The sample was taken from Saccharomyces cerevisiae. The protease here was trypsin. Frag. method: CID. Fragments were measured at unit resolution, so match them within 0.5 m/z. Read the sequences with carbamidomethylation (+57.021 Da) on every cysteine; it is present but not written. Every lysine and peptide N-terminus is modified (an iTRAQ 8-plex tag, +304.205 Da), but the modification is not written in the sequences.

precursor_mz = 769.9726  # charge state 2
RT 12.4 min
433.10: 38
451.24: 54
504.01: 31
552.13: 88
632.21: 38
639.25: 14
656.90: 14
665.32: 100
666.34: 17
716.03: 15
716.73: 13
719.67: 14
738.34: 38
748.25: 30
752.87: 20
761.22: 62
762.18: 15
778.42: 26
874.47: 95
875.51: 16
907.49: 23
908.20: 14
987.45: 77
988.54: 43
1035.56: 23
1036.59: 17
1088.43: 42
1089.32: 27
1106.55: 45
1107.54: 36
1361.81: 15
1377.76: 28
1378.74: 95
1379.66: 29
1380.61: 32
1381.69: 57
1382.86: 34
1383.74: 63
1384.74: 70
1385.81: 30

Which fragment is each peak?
{"451.24": "y1", "552.13": "y2", "665.32": "y3", "778.42": "y4", "907.49": "y5", "1035.56": "y6", "1106.55": "y7", "433.10": "b1", "504.01": "b2", "632.21": "b3", "874.47": "b5", "987.45": "b6", "1088.43": "b7", "666.34": "y3 isotope", "875.51": "b5 isotope", "988.54": "b6 isotope", "1036.59": "y6 isotope", "1089.32": "b7 isotope", "1107.54": "y7 isotope"}

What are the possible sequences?
QAQEILTK, confident, 99%

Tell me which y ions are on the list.
y1, y2, y3, y4, y5, y6 and y7.